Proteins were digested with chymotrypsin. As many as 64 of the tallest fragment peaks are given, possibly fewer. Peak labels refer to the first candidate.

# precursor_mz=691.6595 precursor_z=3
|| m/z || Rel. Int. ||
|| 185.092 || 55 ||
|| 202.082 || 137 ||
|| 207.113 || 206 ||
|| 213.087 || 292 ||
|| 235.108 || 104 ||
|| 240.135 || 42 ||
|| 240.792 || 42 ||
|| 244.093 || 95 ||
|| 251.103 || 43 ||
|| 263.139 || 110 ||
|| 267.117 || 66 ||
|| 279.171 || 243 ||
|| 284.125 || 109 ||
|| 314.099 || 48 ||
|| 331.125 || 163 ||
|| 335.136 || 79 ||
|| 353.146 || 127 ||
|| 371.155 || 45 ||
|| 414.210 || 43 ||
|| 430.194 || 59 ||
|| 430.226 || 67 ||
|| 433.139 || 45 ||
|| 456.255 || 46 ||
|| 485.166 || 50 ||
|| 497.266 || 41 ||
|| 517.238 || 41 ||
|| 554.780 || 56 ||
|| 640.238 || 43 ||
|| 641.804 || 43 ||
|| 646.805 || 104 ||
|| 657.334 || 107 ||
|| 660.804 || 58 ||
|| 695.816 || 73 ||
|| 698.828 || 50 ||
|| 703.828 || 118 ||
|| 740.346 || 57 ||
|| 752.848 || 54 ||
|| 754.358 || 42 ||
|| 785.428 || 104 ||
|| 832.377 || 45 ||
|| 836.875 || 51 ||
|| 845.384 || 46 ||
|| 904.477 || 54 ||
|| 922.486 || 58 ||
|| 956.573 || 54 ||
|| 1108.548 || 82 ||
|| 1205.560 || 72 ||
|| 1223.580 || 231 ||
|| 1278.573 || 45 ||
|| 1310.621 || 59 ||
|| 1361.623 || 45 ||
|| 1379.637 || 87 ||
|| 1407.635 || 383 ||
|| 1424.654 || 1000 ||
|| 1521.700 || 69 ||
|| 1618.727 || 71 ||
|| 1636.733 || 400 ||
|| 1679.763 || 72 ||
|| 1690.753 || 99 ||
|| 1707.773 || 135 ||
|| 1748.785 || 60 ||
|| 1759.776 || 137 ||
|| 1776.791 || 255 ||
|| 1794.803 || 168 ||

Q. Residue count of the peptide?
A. 19 amino acid residues.

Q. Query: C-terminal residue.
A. Leucine or isoleucine (L/I).

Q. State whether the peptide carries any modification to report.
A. No, nothing to report.

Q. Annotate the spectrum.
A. 279.171: y2, 202.082: b2, 331.125: b3, 430.194: b4, 657.334: b6, 785.428: b7, 922.486: b8, 497.266: b9^2, 1108.548: b10, 554.780: b10^2, 1223.580: b11, 1310.621: b12, 1424.654: b13, 1521.700: b14, 1636.733: b15, 1707.773: b16, 1794.803: b17, 832.377: y8-H2O, 314.099: b3-NH3, 904.477: b8-H2O, 1205.560: b11-H2O, 646.805: b12-H2O^2, 1407.635: b13-NH3, 703.828: b13-H2O^2, 752.848: b14-NH3^2, 1618.727: b15-H2O, 1690.753: b16-NH3, 845.384: b16-H2O^2, 1776.791: b17-H2O, 185.092: internal-PD-CO, 207.113: internal-SF-CO, 213.087: internal-PD, 235.108: internal-SF, 244.093: internal-NE, 284.125: internal-PDA, 371.155: internal-PDAS, 456.255: internal-EVAR

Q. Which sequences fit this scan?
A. SNEVARKHADDSNPDASFL
Confidence in the match: secure

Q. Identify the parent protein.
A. Laminin-like protein epi-1 (epi-1, Q21313), residues 3175 to 3193 (shared; other genes: 1).